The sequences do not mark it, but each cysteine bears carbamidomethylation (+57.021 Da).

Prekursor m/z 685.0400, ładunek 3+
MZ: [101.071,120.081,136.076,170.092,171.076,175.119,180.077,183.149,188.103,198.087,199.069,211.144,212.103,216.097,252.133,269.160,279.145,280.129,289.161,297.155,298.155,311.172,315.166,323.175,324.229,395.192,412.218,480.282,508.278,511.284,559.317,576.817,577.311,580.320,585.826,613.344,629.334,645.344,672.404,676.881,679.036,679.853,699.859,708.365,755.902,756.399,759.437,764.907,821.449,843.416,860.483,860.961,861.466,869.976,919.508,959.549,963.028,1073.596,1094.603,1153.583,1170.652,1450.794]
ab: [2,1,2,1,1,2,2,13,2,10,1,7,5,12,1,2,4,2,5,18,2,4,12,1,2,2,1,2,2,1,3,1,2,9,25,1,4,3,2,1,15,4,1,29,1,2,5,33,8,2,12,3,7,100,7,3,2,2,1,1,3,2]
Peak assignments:
- a1, 101.071
- y1, 175.119
- int PI-CO, 183.149
- a2, 188.103
- b2-H2O, 198.087
- b2-NH3, 199.069
- int PI, 211.144
- b2, 216.097
- y2, 289.161
- b3-H2O, 297.155
- b3, 315.166
- y5 2+, 323.175
- int PIL, 324.229
- b4-NH3, 395.192
- b4, 412.218
- b5-NH3, 508.278
- y16 3+, 580.320
- y17 3+, 613.344
- y11 2+, 629.334
- y5, 645.344
- precursor-H2O 3+, 679.036
- y12 2+, 679.853
- y13 2+, 708.365
- y14-H2O 2+, 755.902
- y14-NH3 2+, 756.399
- y14 2+, 764.907
- y15 2+, 821.449
- y16-NH3 2+, 861.466
- y16 2+, 869.976
- y17 2+, 919.508
- y18 2+, 963.028
Ranked matches:
1. QSVPILGTSPISIDRAENR: 50%
2. QSVPILGTSPLSIDRAENR: 50%
Mass alone cannot separate the I and L versions.
Precursor neutral mass: 2052.098 Da
Likely also present: LSPNVTSIAEIAR (2+, m/z 685.89): b5 511.284, y5 559.317, y6 672.404, y7 759.437, y8 860.483, y9 959.549, y10 1073.596, y11 1170.652

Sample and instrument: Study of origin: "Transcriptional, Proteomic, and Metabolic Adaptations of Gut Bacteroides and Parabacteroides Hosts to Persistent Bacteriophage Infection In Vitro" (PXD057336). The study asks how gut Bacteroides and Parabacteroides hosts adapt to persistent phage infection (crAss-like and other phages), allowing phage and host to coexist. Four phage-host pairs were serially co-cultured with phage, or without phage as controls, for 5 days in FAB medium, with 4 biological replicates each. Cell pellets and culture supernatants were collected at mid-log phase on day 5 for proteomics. Peptides were produced with trypsin as the protease. Data were collected with HCD fragmentation on Orbitrap Exploris 480.